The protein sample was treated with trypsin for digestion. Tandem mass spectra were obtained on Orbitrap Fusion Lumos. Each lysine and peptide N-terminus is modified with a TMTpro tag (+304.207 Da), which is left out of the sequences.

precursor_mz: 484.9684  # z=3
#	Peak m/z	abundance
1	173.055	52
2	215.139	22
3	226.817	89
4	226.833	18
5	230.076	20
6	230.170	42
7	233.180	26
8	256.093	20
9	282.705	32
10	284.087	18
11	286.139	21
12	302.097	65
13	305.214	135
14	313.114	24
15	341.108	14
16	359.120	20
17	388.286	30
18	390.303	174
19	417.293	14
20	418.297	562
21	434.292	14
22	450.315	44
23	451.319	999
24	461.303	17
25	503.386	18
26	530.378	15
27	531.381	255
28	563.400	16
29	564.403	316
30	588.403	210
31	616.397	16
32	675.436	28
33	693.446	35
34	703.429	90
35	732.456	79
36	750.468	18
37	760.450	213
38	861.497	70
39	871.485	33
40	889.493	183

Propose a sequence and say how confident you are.
ILGN[+0.9840]GELK, high

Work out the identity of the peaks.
{"173.055": "GN[+0.9840] internal", "230.076": "GN[+0.9840]G internal", "282.705": "y(2)++", "284.087": "N[+0.9840]GE-H2O internal", "286.139": "LGN[+0.9840] internal", "302.097": "N[+0.9840]GE internal", "305.214": "intact tag", "359.120": "GN[+0.9840]GE internal", "390.303": "a(1)", "418.297": "b(1)", "434.292": "y(1)-NH3", "451.319": "y(1)", "503.386": "a(2)", "531.381": "b(2)", "564.403": "y(2)", "588.403": "b(3)", "675.436": "y(3)-H2O", "693.446": "y(3)", "703.429": "b(4)", "732.456": "y(4)-H2O", "750.468": "y(4)", "760.450": "b(5)", "861.497": "a(6)", "871.485": "b(6)-H2O", "889.493": "b(6)"}

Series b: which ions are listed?
b1, b2, b3, b4, b5 and b6.

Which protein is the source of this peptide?
Large ribosomal subunit protein uL15 (rplO, Q6MJ31), residues 109 to 116.

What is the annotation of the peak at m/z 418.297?
The annotation at m/z 418.297 is b(1), which stands for the first residue (I), charge 1+.